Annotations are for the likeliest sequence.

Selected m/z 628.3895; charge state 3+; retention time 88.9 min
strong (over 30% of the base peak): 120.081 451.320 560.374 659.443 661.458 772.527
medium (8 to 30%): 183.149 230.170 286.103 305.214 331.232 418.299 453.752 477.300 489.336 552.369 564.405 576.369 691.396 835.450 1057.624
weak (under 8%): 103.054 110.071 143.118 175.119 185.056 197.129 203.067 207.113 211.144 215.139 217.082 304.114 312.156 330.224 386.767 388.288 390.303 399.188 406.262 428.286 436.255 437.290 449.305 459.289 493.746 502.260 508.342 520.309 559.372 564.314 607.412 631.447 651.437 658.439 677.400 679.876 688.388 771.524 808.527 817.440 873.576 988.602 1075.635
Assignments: 451.320 [y1 +K[+304.2071]], 564.405 [y2 +L], 661.458 [y3 +P], 331.232 [y3^2+], 808.527 [y4 +F], 418.299 [b1 +[+304.2071]-I], 489.336 [b2 +A], 560.374 [b3 +A], 659.443 [b4 +V], 772.527 [b5 +L], 873.576 [b6 +T], 988.602 [b7 +D], 1075.635 [b8 +S], 1057.624 [b8-18], 390.303 [a1], 631.447 [a4], 183.149 [int PL-28], 185.056 [int DS-18], 197.129 [int LT-18], 203.067 [int DS], 211.144 [int PL], 215.139 [int LT], 217.082 [int TD], 286.103 [int TDS-18], 304.114 [int TDS], 120.081 [immonium F], 305.214 [intact tag]
Assignment: [+304.2071]-IAAVLTDSFPLK[+304.2071] - 0.99
Modified residues: a TMTpro tag on the N-terminus and a TMTpro tag on K12; Calculated mass: 1882.1425 Da; Mass error: +2.2 ppm; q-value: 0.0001; Precursor neutral mass: 1882.147 Da

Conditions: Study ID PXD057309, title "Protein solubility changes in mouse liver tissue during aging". Source species: Mus musculus. Conditions of this sample: run type: fraction series; material: liver; fraction: 15. The protease here was trypsin. The peptide ions were fragmented by HCD; the mass spectrometer was Orbitrap Exploris 480.